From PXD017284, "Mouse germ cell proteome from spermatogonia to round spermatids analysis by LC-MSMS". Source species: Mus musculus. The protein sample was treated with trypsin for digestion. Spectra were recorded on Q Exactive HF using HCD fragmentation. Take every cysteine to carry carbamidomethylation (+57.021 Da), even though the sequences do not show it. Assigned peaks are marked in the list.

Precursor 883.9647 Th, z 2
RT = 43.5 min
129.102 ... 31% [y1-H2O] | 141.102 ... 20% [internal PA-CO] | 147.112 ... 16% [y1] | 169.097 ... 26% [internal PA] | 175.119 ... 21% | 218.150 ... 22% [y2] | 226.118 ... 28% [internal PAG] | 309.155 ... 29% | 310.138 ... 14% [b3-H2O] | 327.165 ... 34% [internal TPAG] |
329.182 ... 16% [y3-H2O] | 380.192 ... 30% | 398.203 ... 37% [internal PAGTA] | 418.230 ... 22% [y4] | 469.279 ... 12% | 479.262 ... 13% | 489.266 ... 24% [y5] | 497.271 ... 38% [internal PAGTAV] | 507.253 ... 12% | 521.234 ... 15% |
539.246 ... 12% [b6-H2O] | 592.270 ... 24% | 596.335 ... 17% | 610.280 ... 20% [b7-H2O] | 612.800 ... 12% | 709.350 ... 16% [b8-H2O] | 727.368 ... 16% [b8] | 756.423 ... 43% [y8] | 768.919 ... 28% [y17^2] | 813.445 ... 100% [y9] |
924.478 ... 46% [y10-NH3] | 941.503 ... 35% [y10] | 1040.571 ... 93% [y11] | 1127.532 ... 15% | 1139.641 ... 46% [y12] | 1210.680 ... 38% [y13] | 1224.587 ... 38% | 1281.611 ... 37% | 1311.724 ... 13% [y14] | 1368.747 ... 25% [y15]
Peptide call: ETPAGTAVVQGPGLAAEAK (99%)
PTMs: none
Chemical formula: C76H127N21O27
Calculated monoisotopic mass: 1765.9210 Da
Error: -3.5 ppm
Intensity explained: 76%
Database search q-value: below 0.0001
From protein: Death-inducer obliterator 1 (Dido1, Q8C9B9)
Neutral mass: 1765.915 Da
Order taken from the database: E1-T2, P3-A4, P12-L14, A16-E17